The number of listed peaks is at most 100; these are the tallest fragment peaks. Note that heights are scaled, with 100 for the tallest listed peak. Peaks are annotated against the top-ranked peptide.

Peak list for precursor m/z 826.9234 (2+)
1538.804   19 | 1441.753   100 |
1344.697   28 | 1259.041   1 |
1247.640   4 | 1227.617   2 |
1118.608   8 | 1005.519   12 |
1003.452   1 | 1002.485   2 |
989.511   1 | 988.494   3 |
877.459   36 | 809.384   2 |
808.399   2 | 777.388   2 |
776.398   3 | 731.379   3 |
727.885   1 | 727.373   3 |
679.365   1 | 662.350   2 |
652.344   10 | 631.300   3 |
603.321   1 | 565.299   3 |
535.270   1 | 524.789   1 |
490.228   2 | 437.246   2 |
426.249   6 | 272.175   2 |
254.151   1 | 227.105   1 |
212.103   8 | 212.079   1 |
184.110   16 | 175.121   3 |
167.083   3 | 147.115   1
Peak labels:
y1: 175.121
a2: 184.110
b2: 212.103
internal PE: 227.105
y2: 272.175
y4: 426.249
internal PPEL: 437.246
internal PPELQ: 565.299
y6: 652.344
internal PPPELQ: 662.350
b7: 776.398
y8: 877.459
y9-NH3: 988.494
y9: 1005.519
y10: 1118.608
b11: 1227.617
y11: 1247.640
y12: 1344.697
y13: 1441.753
y14: 1538.804
Top candidate: [Carbamidomethyl]-GPPPELQPQPEGPPR, fairly confident
Modifications: carbamidomethylation on the N-terminus | Molecular formula: C73H113N21O23 | Calculated mass: 1651.8318 Da | Mass error: +0.3 ppm | Share of listed intensity explained: 89% | Bonds covered: 11 of 14 | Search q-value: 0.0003 | Protein match: Laminin subunit alpha-5 (LAMA5, O15230) | Position in protein: 3229-3243 | Taxon: Homo sapiens

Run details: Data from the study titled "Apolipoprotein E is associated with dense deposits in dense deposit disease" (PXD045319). The sample analysed here came from Homo sapiens. The sample: material: laser-microdissected glomeruli (FFPE kidney biopsy); clinical group: C3 glomerulonephritis. Digestion enzyme: trypsin.